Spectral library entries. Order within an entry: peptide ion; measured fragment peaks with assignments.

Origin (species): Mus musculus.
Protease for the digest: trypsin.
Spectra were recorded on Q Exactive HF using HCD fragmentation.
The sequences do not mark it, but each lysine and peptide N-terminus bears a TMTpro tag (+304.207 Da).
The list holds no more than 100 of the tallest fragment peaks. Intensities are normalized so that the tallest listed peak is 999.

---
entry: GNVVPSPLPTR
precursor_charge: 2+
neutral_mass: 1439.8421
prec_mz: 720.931
ions:
  - {mz: 110.072, intensity: 54}
  - {mz: 112.088, intensity: 35, annotation: "immonium R-NH3"}
  - {mz: 158.093, intensity: 33, annotation: "y1-NH3+"}
  - {mz: 167.082, intensity: 34}
  - {mz: 171.113, intensity: 35}
  - {mz: 175.119, intensity: 218, annotation: "y1+"}
  - {mz: 181.098, intensity: 25}
  - {mz: 183.150, intensity: 39}
  - {mz: 185.092, intensity: 39}
  - {mz: 199.108, intensity: 56}
  - {mz: 211.145, intensity: 33}
  - {mz: 216.135, intensity: 37}
  - {mz: 217.119, intensity: 22}
  - {mz: 230.171, intensity: 165}
  - {mz: 232.177, intensity: 29}
  - {mz: 233.181, intensity: 47}
  - {mz: 259.140, intensity: 39, annotation: "y2-NH3+"}
  - {mz: 264.135, intensity: 48, annotation: "PSP-H2O internal"}
  - {mz: 282.145, intensity: 23, annotation: "PSP internal"}
  - {mz: 295.177, intensity: 24}
  - {mz: 305.214, intensity: 88, annotation: "whole tag"}
  - {mz: 313.187, intensity: 88, annotation: "NVV internal"}
  - {mz: 337.712, intensity: 28}
  - {mz: 338.182, intensity: 39}
  - {mz: 356.193, intensity: 401, annotation: "y3-NH3+"}
  - {mz: 362.236, intensity: 79, annotation: "b1+"}
  - {mz: 367.235, intensity: 40}
  - {mz: 373.220, intensity: 132, annotation: "y3+"}
  - {mz: 388.289, intensity: 23}
  - {mz: 395.230, intensity: 84, annotation: "PSPL internal"}
  - {mz: 434.258, intensity: 20}
  - {mz: 448.285, intensity: 34, annotation: "a2+"}
  - {mz: 451.321, intensity: 72}
  - {mz: 453.246, intensity: 19}
  - {mz: 475.278, intensity: 23}
  - {mz: 476.280, intensity: 210, annotation: "b2+"}
  - {mz: 523.325, intensity: 27}
  - {mz: 546.352, intensity: 22}
  - {mz: 547.354, intensity: 153, annotation: "a3+"}
  - {mz: 548.374, intensity: 30}
  - {mz: 566.332, intensity: 85, annotation: "y5-NH3+"}
  - {mz: 574.345, intensity: 24}
  - {mz: 575.349, intensity: 399, annotation: "b3+"}
  - {mz: 583.358, intensity: 129, annotation: "y5+"}
  - {mz: 611.340, intensity: 11}
  - {mz: 646.422, intensity: 85, annotation: "a4+"}
  - {mz: 653.364, intensity: 21, annotation: "y6-NH3+"}
  - {mz: 662.328, intensity: 10}
  - {mz: 670.390, intensity: 35, annotation: "y6+"}
  - {mz: 673.415, intensity: 31}
  - {mz: 674.418, intensity: 555, annotation: "b4+"}
  - {mz: 698.957, intensity: 28}
  - {mz: 705.924, intensity: 10}
  - {mz: 707.410, intensity: 51}
  - {mz: 711.927, intensity: 31, annotation: "p-H2O++"}
  - {mz: 712.417, intensity: 61, annotation: "p-NH3++"}
  - {mz: 732.407, intensity: 23}
  - {mz: 749.435, intensity: 35, annotation: "y7-H2O+"}
  - {mz: 750.417, intensity: 174, annotation: "y7-NH3+"}
  - {mz: 767.443, intensity: 543, annotation: "y7+"}
  - {mz: 830.508, intensity: 18, annotation: "a6+"}
  - {mz: 840.492, intensity: 43, annotation: "b6-H2O+"}
  - {mz: 849.482, intensity: 25, annotation: "y8-NH3+"}
  - {mz: 858.503, intensity: 112, annotation: "b6+"}
  - {mz: 865.533, intensity: 10}
  - {mz: 866.511, intensity: 181, annotation: "y8+"}
  - {mz: 913.521, intensity: 11}
  - {mz: 965.579, intensity: 111, annotation: "y9+"}
  - {mz: 1040.645, intensity: 31, annotation: "a8+"}
  - {mz: 1045.572, intensity: 20}
  - {mz: 1062.596, intensity: 55, annotation: "y10-NH3+"}
  - {mz: 1068.639, intensity: 61, annotation: "b8+"}
  - {mz: 1079.624, intensity: 96, annotation: "y10+"}
  - {mz: 1136.645, intensity: 74}
  - {mz: 1193.666, intensity: 29}
  - {mz: 1208.682, intensity: 49}
  - {mz: 1211.689, intensity: 154}
  - {mz: 1236.691, intensity: 22}
  - {mz: 1236.766, intensity: 28}
  - {mz: 1239.699, intensity: 12}
  - {mz: 1241.704, intensity: 36}
  - {mz: 1250.698, intensity: 25}
  - {mz: 1253.713, intensity: 20}
  - {mz: 1255.720, intensity: 28}
  - {mz: 1261.694, intensity: 31}
  - {mz: 1262.688, intensity: 86}
  - {mz: 1265.701, intensity: 67}
  - {mz: 1266.701, intensity: 106}
  - {mz: 1268.710, intensity: 165}
  - {mz: 1278.718, intensity: 269}
  - {mz: 1279.716, intensity: 595}
  - {mz: 1283.726, intensity: 710}
  - {mz: 1284.727, intensity: 740}
  - {mz: 1285.735, intensity: 999}
  - {mz: 1306.713, intensity: 17}
  - {mz: 1307.711, intensity: 40}
  - {mz: 1309.710, intensity: 25}
  - {mz: 1311.724, intensity: 41}
  - {mz: 1313.724, intensity: 53}
  - {mz: 1314.733, intensity: 58}
How sure: almost certain

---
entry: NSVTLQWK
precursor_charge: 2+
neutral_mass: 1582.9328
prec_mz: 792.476
ions:
  - {mz: 110.072, intensity: 130}
  - {mz: 175.120, intensity: 67}
  - {mz: 178.167, intensity: 44}
  - {mz: 179.170, intensity: 91}
  - {mz: 230.171, intensity: 460}
  - {mz: 232.178, intensity: 180}
  - {mz: 233.181, intensity: 351}
  - {mz: 233.187, intensity: 63}
  - {mz: 304.162, intensity: 66}
  - {mz: 305.215, intensity: 404, annotation: "whole tag"}
  - {mz: 388.288, intensity: 196}
  - {mz: 391.264, intensity: 56, annotation: "a1+"}
  - {mz: 406.263, intensity: 77}
  - {mz: 419.258, intensity: 286, annotation: "b1+"}
  - {mz: 420.243, intensity: 70}
  - {mz: 434.258, intensity: 347}
  - {mz: 451.321, intensity: 999, annotation: "y1+"}
  - {mz: 461.307, intensity: 40}
  - {mz: 476.265, intensity: 43}
  - {mz: 478.295, intensity: 63, annotation: "a2+"}
  - {mz: 488.282, intensity: 44, annotation: "b2-H2O+"}
  - {mz: 498.858, intensity: 67}
  - {mz: 506.291, intensity: 351, annotation: "b2+"}
  - {mz: 519.349, intensity: 53}
  - {mz: 547.343, intensity: 162}
  - {mz: 548.375, intensity: 62}
  - {mz: 577.365, intensity: 197, annotation: "a3+"}
  - {mz: 587.350, intensity: 74, annotation: "b3-H2O+"}
  - {mz: 598.918, intensity: 57}
  - {mz: 599.419, intensity: 164}
  - {mz: 605.360, intensity: 504, annotation: "b3+"}
  - {mz: 618.381, intensity: 204}
  - {mz: 636.398, intensity: 55}
  - {mz: 637.402, intensity: 734, annotation: "y2+"}
  - {mz: 656.933, intensity: 64}
  - {mz: 662.380, intensity: 59}
  - {mz: 663.375, intensity: 203}
  - {mz: 678.414, intensity: 50, annotation: "a4+"}
  - {mz: 688.398, intensity: 103, annotation: "b4-H2O+"}
  - {mz: 706.409, intensity: 567, annotation: "b4+"}
  - {mz: 724.492, intensity: 42}
  - {mz: 728.507, intensity: 43}
  - {mz: 747.422, intensity: 241}
  - {mz: 748.431, intensity: 318, annotation: "y3-NH3+"}
  - {mz: 764.422, intensity: 85}
  - {mz: 765.462, intensity: 470, annotation: "y3+"}
  - {mz: 770.463, intensity: 40}
  - {mz: 783.472, intensity: 97, annotation: "p-H2O++"}
  - {mz: 783.965, intensity: 235, annotation: "p-NH3++"}
  - {mz: 786.136, intensity: 44}
  - {mz: 801.484, intensity: 188, annotation: "b5-H2O+"}
  - {mz: 818.460, intensity: 138}
  - {mz: 819.496, intensity: 475, annotation: "b5+"}
  - {mz: 820.463, intensity: 42}
  - {mz: 836.521, intensity: 153}
  - {mz: 878.547, intensity: 287, annotation: "y4+"}
  - {mz: 883.625, intensity: 84}
  - {mz: 914.536, intensity: 53}
  - {mz: 919.561, intensity: 114, annotation: "a6+"}
  - {mz: 946.553, intensity: 41}
  - {mz: 947.553, intensity: 782, annotation: "b6+"}
  - {mz: 962.045, intensity: 46}
  - {mz: 962.541, intensity: 61}
  - {mz: 979.594, intensity: 460, annotation: "y5+"}
  - {mz: 996.711, intensity: 63}
  - {mz: 997.714, intensity: 72}
  - {mz: 1035.599, intensity: 61}
  - {mz: 1035.696, intensity: 44}
  - {mz: 1036.695, intensity: 67}
  - {mz: 1041.707, intensity: 41}
  - {mz: 1061.549, intensity: 50}
  - {mz: 1062.552, intensity: 103}
  - {mz: 1071.621, intensity: 55}
  - {mz: 1078.662, intensity: 86, annotation: "y6+"}
  - {mz: 1089.641, intensity: 63}
  - {mz: 1098.132, intensity: 48}
  - {mz: 1105.639, intensity: 93, annotation: "a7+"}
  - {mz: 1107.138, intensity: 301}
  - {mz: 1133.631, intensity: 207, annotation: "b7+"}
  - {mz: 1165.696, intensity: 156, annotation: "y7+"}
  - {mz: 1176.577, intensity: 84}
  - {mz: 1177.579, intensity: 143}
  - {mz: 1197.831, intensity: 54}
  - {mz: 1264.609, intensity: 44}
  - {mz: 1279.738, intensity: 84}
  - {mz: 1351.776, intensity: 63}
  - {mz: 1354.778, intensity: 71}
  - {mz: 1377.696, intensity: 47}
  - {mz: 1404.796, intensity: 53}
  - {mz: 1405.789, intensity: 137}
  - {mz: 1410.799, intensity: 50}
  - {mz: 1421.817, intensity: 125}
  - {mz: 1422.812, intensity: 665}
  - {mz: 1423.810, intensity: 814}
  - {mz: 1427.823, intensity: 262}
  - {mz: 1428.827, intensity: 264}
  - {mz: 1491.778, intensity: 52}
  - {mz: 2052.132, intensity: 81}
  - {mz: 2058.142, intensity: 42}
  - {mz: 2066.153, intensity: 50}
How sure: almost certain

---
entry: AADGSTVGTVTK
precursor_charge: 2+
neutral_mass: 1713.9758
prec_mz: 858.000
ions:
  - {mz: 173.150, intensity: 51}
  - {mz: 175.120, intensity: 40}
  - {mz: 176.160, intensity: 33}
  - {mz: 179.170, intensity: 38}
  - {mz: 230.171, intensity: 415}
  - {mz: 232.178, intensity: 99}
  - {mz: 233.181, intensity: 153}
  - {mz: 233.187, intensity: 26}
  - {mz: 248.195, intensity: 25}
  - {mz: 305.215, intensity: 298, annotation: "whole tag"}
  - {mz: 348.257, intensity: 183, annotation: "a1+"}
  - {mz: 362.237, intensity: 27}
  - {mz: 375.250, intensity: 28}
  - {mz: 376.253, intensity: 694, annotation: "b1+"}
  - {mz: 388.289, intensity: 85}
  - {mz: 395.241, intensity: 24}
  - {mz: 414.164, intensity: 27}
  - {mz: 419.295, intensity: 49, annotation: "a2+"}
  - {mz: 444.743, intensity: 35}
  - {mz: 447.290, intensity: 295, annotation: "b2+"}
  - {mz: 450.320, intensity: 25}
  - {mz: 451.321, intensity: 679, annotation: "y1+"}
  - {mz: 458.274, intensity: 25}
  - {mz: 464.316, intensity: 32}
  - {mz: 495.222, intensity: 24}
  - {mz: 534.360, intensity: 30, annotation: "y2-H2O+"}
  - {mz: 551.369, intensity: 31}
  - {mz: 552.370, intensity: 851, annotation: "y2+"}
  - {mz: 561.316, intensity: 57}
  - {mz: 562.318, intensity: 999, annotation: "b3+"}
  - {mz: 564.408, intensity: 31}
  - {mz: 619.340, intensity: 141, annotation: "b4+"}
  - {mz: 649.370, intensity: 32}
  - {mz: 651.439, intensity: 336, annotation: "y3+"}
  - {mz: 652.380, intensity: 35}
  - {mz: 655.389, intensity: 27}
  - {mz: 678.376, intensity: 105, annotation: "a5+"}
  - {mz: 688.361, intensity: 65, annotation: "b5-H2O+"}
  - {mz: 701.467, intensity: 30}
  - {mz: 706.372, intensity: 316, annotation: "b5+"}
  - {mz: 752.487, intensity: 196, annotation: "y4+"}
  - {mz: 763.394, intensity: 71}
  - {mz: 765.482, intensity: 25}
  - {mz: 771.400, intensity: 24}
  - {mz: 779.426, intensity: 90, annotation: "a6+"}
  - {mz: 789.411, intensity: 254, annotation: "b6-H2O+"}
  - {mz: 791.498, intensity: 52, annotation: "y5-H2O+"}
  - {mz: 806.417, intensity: 32}
  - {mz: 807.421, intensity: 500, annotation: "b6+"}
  - {mz: 808.506, intensity: 40}
  - {mz: 809.509, intensity: 876, annotation: "y5+"}
  - {mz: 814.549, intensity: 40}
  - {mz: 835.986, intensity: 42}
  - {mz: 839.989, intensity: 31}
  - {mz: 848.996, intensity: 165, annotation: "p-H2O++"}
  - {mz: 849.476, intensity: 25}
  - {mz: 862.460, intensity: 45}
  - {mz: 878.495, intensity: 113, annotation: "a7+"}
  - {mz: 888.479, intensity: 201, annotation: "b7-H2O+"}
  - {mz: 906.490, intensity: 396, annotation: "b7+"}
  - {mz: 908.578, intensity: 251, annotation: "y6+"}
  - {mz: 919.523, intensity: 26}
  - {mz: 924.518, intensity: 26}
  - {mz: 954.502, intensity: 28}
  - {mz: 963.511, intensity: 228, annotation: "b8+"}
  - {mz: 991.613, intensity: 34, annotation: "y7-H2O+"}
  - {mz: 993.542, intensity: 42}
  - {mz: 996.551, intensity: 44}
  - {mz: 998.561, intensity: 29}
  - {mz: 999.562, intensity: 34}
  - {mz: 1009.626, intensity: 165, annotation: "y7+"}
  - {mz: 1020.527, intensity: 72}
  - {mz: 1036.566, intensity: 61, annotation: "a9+"}
  - {mz: 1046.548, intensity: 219, annotation: "b9-H2O+"}
  - {mz: 1064.559, intensity: 301, annotation: "b9+"}
  - {mz: 1096.658, intensity: 71, annotation: "y8+"}
  - {mz: 1119.602, intensity: 30}
  - {mz: 1135.633, intensity: 29, annotation: "a10+"}
  - {mz: 1135.667, intensity: 42, annotation: "y9-H2O+"}
  - {mz: 1145.618, intensity: 176, annotation: "b10-H2O+"}
  - {mz: 1153.680, intensity: 410, annotation: "y9+"}
  - {mz: 1163.627, intensity: 177, annotation: "b10+"}
  - {mz: 1246.665, intensity: 55, annotation: "b11-H2O+"}
  - {mz: 1264.677, intensity: 139, annotation: "b11+"}
  - {mz: 1268.708, intensity: 99, annotation: "y10+"}
  - {mz: 1282.688, intensity: 28}
  - {mz: 1339.743, intensity: 132, annotation: "y11+"}
  - {mz: 1410.782, intensity: 90}
  - {mz: 1482.818, intensity: 41}
  - {mz: 1485.828, intensity: 65}
  - {mz: 1534.847, intensity: 27}
  - {mz: 1535.848, intensity: 35}
  - {mz: 1536.845, intensity: 82}
  - {mz: 1539.850, intensity: 69}
  - {mz: 1541.862, intensity: 63}
  - {mz: 1552.869, intensity: 141}
  - {mz: 1553.860, intensity: 174}
  - {mz: 1554.853, intensity: 378}
  - {mz: 1557.863, intensity: 368}
  - {mz: 1559.872, intensity: 299}
How sure: almost certain

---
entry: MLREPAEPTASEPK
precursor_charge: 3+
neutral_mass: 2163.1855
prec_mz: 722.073
ions:
  - {mz: 102.056, intensity: 32, annotation: "immonium E"}
  - {mz: 171.113, intensity: 33, annotation: "PT-CO internal"}
  - {mz: 181.098, intensity: 46, annotation: "PT-H2O internal"}
  - {mz: 199.108, intensity: 33, annotation: "PT internal"}
  - {mz: 230.171, intensity: 112}
  - {mz: 233.181, intensity: 60}
  - {mz: 244.166, intensity: 47}
  - {mz: 252.135, intensity: 42, annotation: "PTA-H2O internal"}
  - {mz: 270.145, intensity: 31, annotation: "PTA internal"}
  - {mz: 274.691, intensity: 100, annotation: "y2++"}
  - {mz: 298.141, intensity: 50, annotation: "EPA internal"}
  - {mz: 305.215, intensity: 93, annotation: "whole tag"}
  - {mz: 319.210, intensity: 56}
  - {mz: 353.225, intensity: 42, annotation: "b3++"}
  - {mz: 355.199, intensity: 38}
  - {mz: 370.212, intensity: 45}
  - {mz: 376.232, intensity: 31}
  - {mz: 386.241, intensity: 77}
  - {mz: 387.238, intensity: 129}
  - {mz: 388.234, intensity: 80}
  - {mz: 388.288, intensity: 54}
  - {mz: 390.249, intensity: 43}
  - {mz: 391.246, intensity: 44}
  - {mz: 393.257, intensity: 56}
  - {mz: 394.255, intensity: 75}
  - {mz: 403.749, intensity: 59}
  - {mz: 417.746, intensity: 57, annotation: "b4++"}
  - {mz: 418.299, intensity: 29}
  - {mz: 436.256, intensity: 75, annotation: "b1+"}
  - {mz: 451.321, intensity: 176, annotation: "y1+"}
  - {mz: 486.222, intensity: 30, annotation: "PTASE internal"}
  - {mz: 487.794, intensity: 52}
  - {mz: 501.792, intensity: 40, annotation: "b6++"}
  - {mz: 547.372, intensity: 52}
  - {mz: 548.375, intensity: 999, annotation: "y2+"}
  - {mz: 549.342, intensity: 45, annotation: "b2+"}
  - {mz: 552.316, intensity: 144}
  - {mz: 566.314, intensity: 278, annotation: "b7++"}
  - {mz: 614.840, intensity: 61, annotation: "b8++"}
  - {mz: 643.350, intensity: 51}
  - {mz: 651.367, intensity: 59}
  - {mz: 656.360, intensity: 42, annotation: "b9-H2O++"}
  - {mz: 659.408, intensity: 72, annotation: "y3-H2O+"}
  - {mz: 662.328, intensity: 63}
  - {mz: 663.421, intensity: 32}
  - {mz: 665.364, intensity: 111, annotation: "b9++"}
  - {mz: 677.418, intensity: 51, annotation: "y3+"}
  - {mz: 679.369, intensity: 28}
  - {mz: 686.887, intensity: 39}
  - {mz: 688.417, intensity: 55, annotation: "b3-NH3+"}
  - {mz: 700.446, intensity: 37}
  - {mz: 700.883, intensity: 134, annotation: "b10++"}
  - {mz: 705.443, intensity: 37, annotation: "b3+"}
  - {mz: 716.068, intensity: 32, annotation: "p-H2O+++"}
  - {mz: 730.404, intensity: 36}
  - {mz: 735.395, intensity: 64, annotation: "b11-H2O++"}
  - {mz: 744.400, intensity: 149, annotation: "b11++"}
  - {mz: 764.451, intensity: 125, annotation: "y4+"}
  - {mz: 794.924, intensity: 94}
  - {mz: 799.915, intensity: 80, annotation: "b12-H2O++"}
  - {mz: 806.492, intensity: 52, annotation: "a4+"}
  - {mz: 808.921, intensity: 198, annotation: "b12++"}
  - {mz: 817.460, intensity: 207, annotation: "b4-NH3+"}
  - {mz: 834.487, intensity: 57, annotation: "b4+"}
  - {mz: 835.489, intensity: 94, annotation: "y5+"}
  - {mz: 930.498, intensity: 49}
  - {mz: 936.536, intensity: 39, annotation: "y6+"}
  - {mz: 968.021, intensity: 42}
  - {mz: 969.485, intensity: 32}
  - {mz: 970.483, intensity: 45}
  - {mz: 971.484, intensity: 54}
  - {mz: 974.492, intensity: 33}
  - {mz: 974.581, intensity: 40}
  - {mz: 985.550, intensity: 43, annotation: "b6-NH3+"}
  - {mz: 993.528, intensity: 40}
  - {mz: 1001.540, intensity: 112}
  - {mz: 1002.038, intensity: 266}
  - {mz: 1005.044, intensity: 181}
  - {mz: 1033.590, intensity: 151, annotation: "y7+"}
  - {mz: 1103.625, intensity: 135, annotation: "a7+"}
  - {mz: 1114.595, intensity: 107, annotation: "b7-NH3+"}
  - {mz: 1131.620, intensity: 245, annotation: "b7+"}
  - {mz: 1329.728, intensity: 32, annotation: "b9+"}
  - {mz: 1372.763, intensity: 56, annotation: "a10+"}
  - {mz: 1400.763, intensity: 36, annotation: "b10+"}
  - {mz: 1428.704, intensity: 30}
  - {mz: 1455.694, intensity: 44}
  - {mz: 1456.696, intensity: 49}
  - {mz: 1459.789, intensity: 54, annotation: "a11+"}
  - {mz: 1461.712, intensity: 36}
  - {mz: 1487.791, intensity: 53, annotation: "b11+"}
  - {mz: 1588.839, intensity: 255, annotation: "a12+"}
  - {mz: 1616.833, intensity: 221, annotation: "b12+"}
  - {mz: 1825.903, intensity: 38}
  - {mz: 1839.931, intensity: 71}
  - {mz: 1841.925, intensity: 101}
  - {mz: 1843.926, intensity: 88}
  - {mz: 1849.941, intensity: 62}
  - {mz: 1851.945, intensity: 36}
  - {mz: 1853.961, intensity: 67}
How sure: almost certain

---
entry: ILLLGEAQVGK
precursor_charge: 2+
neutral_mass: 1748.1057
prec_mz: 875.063
ions:
  - {mz: 101.072, intensity: 37, annotation: "immonium Q"}
  - {mz: 102.056, intensity: 30, annotation: "immonium E"}
  - {mz: 105.293, intensity: 21}
  - {mz: 110.072, intensity: 101}
  - {mz: 120.081, intensity: 93}
  - {mz: 136.076, intensity: 27}
  - {mz: 162.153, intensity: 25}
  - {mz: 169.134, intensity: 24}
  - {mz: 175.120, intensity: 124}
  - {mz: 180.057, intensity: 21}
  - {mz: 199.181, intensity: 22, annotation: "LL-CO internal"}
  - {mz: 200.104, intensity: 19, annotation: "AQ internal"}
  - {mz: 227.176, intensity: 34, annotation: "LL internal"}
  - {mz: 228.573, intensity: 19}
  - {mz: 230.171, intensity: 225}
  - {mz: 232.178, intensity: 73}
  - {mz: 233.181, intensity: 143}
  - {mz: 248.194, intensity: 18}
  - {mz: 258.109, intensity: 29, annotation: "GEA internal"}
  - {mz: 300.157, intensity: 24, annotation: "LGE internal"}
  - {mz: 302.819, intensity: 42}
  - {mz: 304.231, intensity: 26}
  - {mz: 305.215, intensity: 438, annotation: "whole tag"}
  - {mz: 338.183, intensity: 124}
  - {mz: 356.251, intensity: 20}
  - {mz: 356.269, intensity: 19}
  - {mz: 388.289, intensity: 40}
  - {mz: 390.304, intensity: 401, annotation: "a1+"}
  - {mz: 412.190, intensity: 20}
  - {mz: 417.297, intensity: 23}
  - {mz: 418.299, intensity: 999, annotation: "b1+"}
  - {mz: 420.243, intensity: 35}
  - {mz: 451.268, intensity: 25}
  - {mz: 451.321, intensity: 304, annotation: "y1+"}
  - {mz: 499.253, intensity: 27}
  - {mz: 503.390, intensity: 77, annotation: "a2+"}
  - {mz: 507.276, intensity: 30}
  - {mz: 507.342, intensity: 33}
  - {mz: 508.343, intensity: 727, annotation: "y2+"}
  - {mz: 530.382, intensity: 22}
  - {mz: 531.384, intensity: 904, annotation: "b2+"}
  - {mz: 538.378, intensity: 23}
  - {mz: 568.386, intensity: 19}
  - {mz: 597.364, intensity: 38}
  - {mz: 607.412, intensity: 352, annotation: "y3+"}
  - {mz: 608.709, intensity: 18}
  - {mz: 615.679, intensity: 19}
  - {mz: 616.474, intensity: 93, annotation: "a3+"}
  - {mz: 620.359, intensity: 31}
  - {mz: 621.363, intensity: 38}
  - {mz: 625.008, intensity: 77}
  - {mz: 625.343, intensity: 36}
  - {mz: 643.466, intensity: 75}
  - {mz: 644.469, intensity: 964, annotation: "b3+"}
  - {mz: 656.703, intensity: 20}
  - {mz: 676.385, intensity: 25}
  - {mz: 703.434, intensity: 20}
  - {mz: 711.407, intensity: 24}
  - {mz: 718.443, intensity: 40, annotation: "y4-NH3+"}
  - {mz: 729.560, intensity: 66, annotation: "a4+"}
  - {mz: 735.471, intensity: 140, annotation: "y4+"}
  - {mz: 738.160, intensity: 22}
  - {mz: 740.101, intensity: 20}
  - {mz: 757.554, intensity: 462, annotation: "b4+"}
  - {mz: 775.455, intensity: 35}
  - {mz: 778.751, intensity: 23}
  - {mz: 804.450, intensity: 25}
  - {mz: 806.508, intensity: 353, annotation: "y5+"}
  - {mz: 814.573, intensity: 137, annotation: "b5+"}
  - {mz: 832.437, intensity: 23}
  - {mz: 865.894, intensity: 22}
  - {mz: 915.623, intensity: 81, annotation: "a6+"}
  - {mz: 935.549, intensity: 74, annotation: "y6+"}
  - {mz: 943.618, intensity: 336, annotation: "b6+"}
  - {mz: 948.614, intensity: 23}
  - {mz: 960.988, intensity: 25}
  - {mz: 974.564, intensity: 26, annotation: "y7-H2O+"}
  - {mz: 975.543, intensity: 31, annotation: "y7-NH3+"}
  - {mz: 991.569, intensity: 28}
  - {mz: 992.572, intensity: 472, annotation: "y7+"}
  - {mz: 1014.656, intensity: 157, annotation: "b7+"}
  - {mz: 1031.683, intensity: 114}
  - {mz: 1105.658, intensity: 292, annotation: "y8+"}
  - {mz: 1123.903, intensity: 21}
  - {mz: 1142.715, intensity: 236, annotation: "b8+"}
  - {mz: 1218.740, intensity: 129, annotation: "y9+"}
  - {mz: 1241.783, intensity: 115, annotation: "b9+"}
  - {mz: 1246.754, intensity: 24}
  - {mz: 1331.826, intensity: 163, annotation: "y10+"}
  - {mz: 1425.044, intensity: 28}
  - {mz: 1444.914, intensity: 29}
  - {mz: 1550.863, intensity: 34}
  - {mz: 1574.971, intensity: 25}
  - {mz: 1577.269, intensity: 20}
  - {mz: 1586.983, intensity: 61}
  - {mz: 1587.987, intensity: 180}
  - {mz: 1591.986, intensity: 81}
  - {mz: 1592.991, intensity: 91}
  - {mz: 1593.998, intensity: 98}
  - {mz: 1644.497, intensity: 23}
How sure: almost certain